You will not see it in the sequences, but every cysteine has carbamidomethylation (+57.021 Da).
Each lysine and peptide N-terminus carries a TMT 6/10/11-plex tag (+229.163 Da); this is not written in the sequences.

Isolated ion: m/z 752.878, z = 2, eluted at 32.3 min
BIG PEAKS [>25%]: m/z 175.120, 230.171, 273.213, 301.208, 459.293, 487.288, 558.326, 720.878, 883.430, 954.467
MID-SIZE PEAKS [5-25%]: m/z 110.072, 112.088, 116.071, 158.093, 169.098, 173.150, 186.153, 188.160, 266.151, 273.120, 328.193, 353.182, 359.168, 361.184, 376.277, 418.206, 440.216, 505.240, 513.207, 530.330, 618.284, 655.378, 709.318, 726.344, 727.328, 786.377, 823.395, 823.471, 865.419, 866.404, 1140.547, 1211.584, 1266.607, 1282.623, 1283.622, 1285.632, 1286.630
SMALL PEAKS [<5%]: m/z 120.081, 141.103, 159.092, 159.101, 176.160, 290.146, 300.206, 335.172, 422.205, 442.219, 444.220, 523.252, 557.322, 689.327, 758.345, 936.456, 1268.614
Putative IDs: {"AWAPPASSM[Oxidation]ADR": "99%"}
Chemical formula: C62[13C]4H102N17[15N]O20S
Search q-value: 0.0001
Protein: Synaptopodin (Synpo, Q8CC35)
Neutral mass: 1503.741 Da
Assignments: 175.12 (y(1)) | 290.15 (y(2)) | 361.18 (y(3)) | 301.21 (b(1)) | 487.29 (b(2)) | 558.33 (b(3)) | 655.38 (b(4)) | 823.47 (b(6)) | 158.09 (y(1)-NH3) | 273.12 (y(2)-NH3) | 444.22 (y(4)-CH4SO) | 618.28 (y(6)-CH4SO) | 689.33 (y(7)-CH4SO) | 786.38 (y(8)-CH4SO) | 883.43 (y(9)-CH4SO) | 954.47 (y(10)-CH4SO) | 1140.55 (y(11)-CH4SO) | 273.21 (a(1)) | 459.29 (a(2)) | 530.33 (a(3)) | 720.88 (p-CH4SO^2) | 141.10 (int. AP-CO) | 169.10 (int. AP) | 266.15 (int. APP) | 353.18 (int. PPAS) | 440.22 (int. PPASS) | 112.09 (immonium R-NH3) | 159.09 (immonium W) | 230.17 (intact tag)

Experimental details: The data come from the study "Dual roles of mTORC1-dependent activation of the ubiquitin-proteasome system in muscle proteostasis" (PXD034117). Material from Mus musculus was analysed. Sample details: material: skeletal muscle. Enzyme: trypsin. The instrument used was Q Exactive HF.